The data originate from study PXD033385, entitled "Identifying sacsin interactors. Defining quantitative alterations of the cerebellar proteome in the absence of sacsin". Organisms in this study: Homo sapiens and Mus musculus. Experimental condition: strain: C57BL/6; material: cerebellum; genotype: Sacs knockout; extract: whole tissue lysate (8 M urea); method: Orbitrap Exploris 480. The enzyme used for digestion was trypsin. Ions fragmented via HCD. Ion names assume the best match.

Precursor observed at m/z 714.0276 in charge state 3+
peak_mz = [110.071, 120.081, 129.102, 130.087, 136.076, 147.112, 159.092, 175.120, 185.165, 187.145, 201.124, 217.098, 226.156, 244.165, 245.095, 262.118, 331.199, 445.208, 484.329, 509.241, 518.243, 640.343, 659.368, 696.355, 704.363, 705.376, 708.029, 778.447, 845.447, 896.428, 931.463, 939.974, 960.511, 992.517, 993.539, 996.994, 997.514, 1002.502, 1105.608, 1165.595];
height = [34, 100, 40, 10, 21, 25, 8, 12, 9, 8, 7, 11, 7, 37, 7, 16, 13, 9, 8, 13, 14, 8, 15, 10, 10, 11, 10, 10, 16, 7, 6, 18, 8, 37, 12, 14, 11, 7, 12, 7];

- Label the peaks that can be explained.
  147.11 [y1+], 244.17 [y2+], 331.20 [y3+], 659.37 [y6+], 845.45 [y7+], 992.52 [y8+], 1105.61 [y9+], 939.97 [y17++], 996.99 [y18++], 262.12 [b2+], 518.24 [b10++], 129.10 [y1-H2O+], 130.09 [y1-NH3+], 226.16 [y2-H2O+], 931.46 [y17-NH3++], 245.10 [b2-NH3+], 509.24 [b10-H2O++], 896.43 [b16-H2O++], 708.03 [prec-H2O+++], 201.12 [LS internal], 110.07 [Imm-H], 120.08 [Imm-F], 159.09 [Imm-W]

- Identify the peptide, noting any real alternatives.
  - FNGGGHINHTIFWTNLSPK	very strong, 99%

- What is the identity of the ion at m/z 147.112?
  What appears at m/z 147.112 is y1+, namely the last residue (K), charge 1+.